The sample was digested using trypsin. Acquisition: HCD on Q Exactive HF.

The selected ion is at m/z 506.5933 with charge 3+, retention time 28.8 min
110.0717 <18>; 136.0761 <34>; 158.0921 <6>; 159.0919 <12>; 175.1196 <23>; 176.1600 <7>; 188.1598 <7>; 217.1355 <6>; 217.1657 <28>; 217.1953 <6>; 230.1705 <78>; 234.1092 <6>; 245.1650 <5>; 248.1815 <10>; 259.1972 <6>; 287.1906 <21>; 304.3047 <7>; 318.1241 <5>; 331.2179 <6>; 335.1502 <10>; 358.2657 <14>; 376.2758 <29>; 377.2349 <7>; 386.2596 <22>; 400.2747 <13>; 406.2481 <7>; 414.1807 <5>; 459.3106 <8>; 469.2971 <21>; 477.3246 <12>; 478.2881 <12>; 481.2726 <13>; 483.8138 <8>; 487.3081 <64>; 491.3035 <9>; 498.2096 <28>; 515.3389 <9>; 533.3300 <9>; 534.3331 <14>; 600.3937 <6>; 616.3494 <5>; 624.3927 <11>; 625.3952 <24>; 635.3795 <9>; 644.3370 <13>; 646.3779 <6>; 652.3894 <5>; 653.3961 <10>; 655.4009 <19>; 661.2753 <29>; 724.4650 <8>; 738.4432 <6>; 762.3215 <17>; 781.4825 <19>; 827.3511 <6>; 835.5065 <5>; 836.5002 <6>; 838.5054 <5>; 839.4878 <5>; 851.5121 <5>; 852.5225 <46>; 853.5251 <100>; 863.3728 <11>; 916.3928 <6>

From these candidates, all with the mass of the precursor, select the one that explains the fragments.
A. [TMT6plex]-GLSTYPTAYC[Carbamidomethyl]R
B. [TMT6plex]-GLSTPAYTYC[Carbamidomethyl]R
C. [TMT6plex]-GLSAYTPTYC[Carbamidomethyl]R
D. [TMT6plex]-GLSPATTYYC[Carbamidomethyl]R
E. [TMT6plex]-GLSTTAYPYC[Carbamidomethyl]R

Answer: D
b and y ions matched in the spectrum: 6 for A, 7 for B, 6 for C, 10 for D and 6 for E.

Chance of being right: 99%
Assigned peaks: 136.0761 imm. Y, 158.0921 y1-17, 175.1196 y1, 230.1705 cleaved tag, 259.1972 a1, 287.1906 b1, 318.1241 y2-17, 335.1502 y2, 400.2747 b2, 459.3106 a3, 469.2971 b3-18, 487.3081 b3, 498.2096 y3, 655.4009 b5, 661.2753 y4, 738.4432 b6-18, 762.3215 y5, 839.4878 b7-18, 863.3728 y6, 916.3928 y7-18